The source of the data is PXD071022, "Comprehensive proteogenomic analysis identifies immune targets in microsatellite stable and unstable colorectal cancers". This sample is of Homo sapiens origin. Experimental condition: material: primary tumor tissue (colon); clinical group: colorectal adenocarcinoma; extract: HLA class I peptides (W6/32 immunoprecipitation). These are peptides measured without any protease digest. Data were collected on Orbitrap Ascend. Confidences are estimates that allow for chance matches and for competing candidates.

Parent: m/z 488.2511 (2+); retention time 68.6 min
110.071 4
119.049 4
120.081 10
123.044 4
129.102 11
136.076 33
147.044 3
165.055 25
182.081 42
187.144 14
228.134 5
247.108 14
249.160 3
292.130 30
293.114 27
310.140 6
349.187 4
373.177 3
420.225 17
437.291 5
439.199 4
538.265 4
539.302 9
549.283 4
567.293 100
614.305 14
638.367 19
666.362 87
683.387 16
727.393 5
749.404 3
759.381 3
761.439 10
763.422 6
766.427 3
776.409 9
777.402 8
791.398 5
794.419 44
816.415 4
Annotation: 120.081 = F immonium, 136.076 = Y immonium, 182.081 = y1, 228.134 = int. VQ, 292.130 = y2-H2O, 293.114 = y2-NH3, 310.140 = y2, 349.187 = b3, 420.225 = b4, 439.199 = int. GYAF, 538.265 = y4-H2O, 539.302 = a5, 549.283 = b5-H2O, 567.293 = b5, 638.367 = a6, 666.362 = b6, 766.427 = a7, 776.409 = b7-H2O, 794.419 = b7
Top candidate: KGYAFVQY, probability 99%
Chemical formula: C48H66N10O12 | Calculated monoisotopic mass: 974.4862 Da | Error: +1.5 ppm | Matched intensity: 73% | Observed mass: 974.488 Da | Stretches of unproven order: K1-Y3